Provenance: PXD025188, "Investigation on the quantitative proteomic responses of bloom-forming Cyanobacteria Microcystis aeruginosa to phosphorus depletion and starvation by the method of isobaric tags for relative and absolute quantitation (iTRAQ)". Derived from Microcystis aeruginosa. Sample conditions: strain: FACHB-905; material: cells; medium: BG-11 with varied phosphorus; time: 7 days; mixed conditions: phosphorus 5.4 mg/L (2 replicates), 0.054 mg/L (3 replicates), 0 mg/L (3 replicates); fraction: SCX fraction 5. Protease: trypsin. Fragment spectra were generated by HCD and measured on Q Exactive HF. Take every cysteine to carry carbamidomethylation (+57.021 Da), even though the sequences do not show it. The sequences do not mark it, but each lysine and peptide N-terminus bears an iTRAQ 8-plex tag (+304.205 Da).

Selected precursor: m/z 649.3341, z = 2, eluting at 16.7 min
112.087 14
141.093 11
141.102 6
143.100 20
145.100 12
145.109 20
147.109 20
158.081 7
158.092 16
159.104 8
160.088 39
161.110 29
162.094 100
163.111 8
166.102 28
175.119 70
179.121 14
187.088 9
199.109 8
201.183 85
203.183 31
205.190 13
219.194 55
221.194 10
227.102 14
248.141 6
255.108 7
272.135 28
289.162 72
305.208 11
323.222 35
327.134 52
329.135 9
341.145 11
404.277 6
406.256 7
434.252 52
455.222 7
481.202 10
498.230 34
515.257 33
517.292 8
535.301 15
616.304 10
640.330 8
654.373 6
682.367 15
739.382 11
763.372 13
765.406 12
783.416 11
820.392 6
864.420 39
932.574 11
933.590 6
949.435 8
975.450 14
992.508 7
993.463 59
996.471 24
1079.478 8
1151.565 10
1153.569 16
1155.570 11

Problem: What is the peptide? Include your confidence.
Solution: ETFTPENR
Reliability: 0.99
Not ruled out: none

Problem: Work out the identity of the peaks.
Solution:
175.119 → y(1)
289.162 → y(2)
515.257 → y(4)
616.304 → y(5)
763.372 → y(6)
864.420 → y(7)
434.252 → b(1)
535.301 → b(2)
682.367 → b(3)
783.416 → b(4)
158.092 → y(1)-17
272.135 → y(2)-17
498.230 → y(4)-17
517.292 → b(2)-18
765.406 → b(4)-18
406.256 → a(1)
654.373 → a(3)
640.330 → precursor-18(2+)
341.145 → internal PEN
112.087 → immonium R-17

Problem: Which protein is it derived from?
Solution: Peptidase (MAE_02590, B0JM64), residues 503 to 510.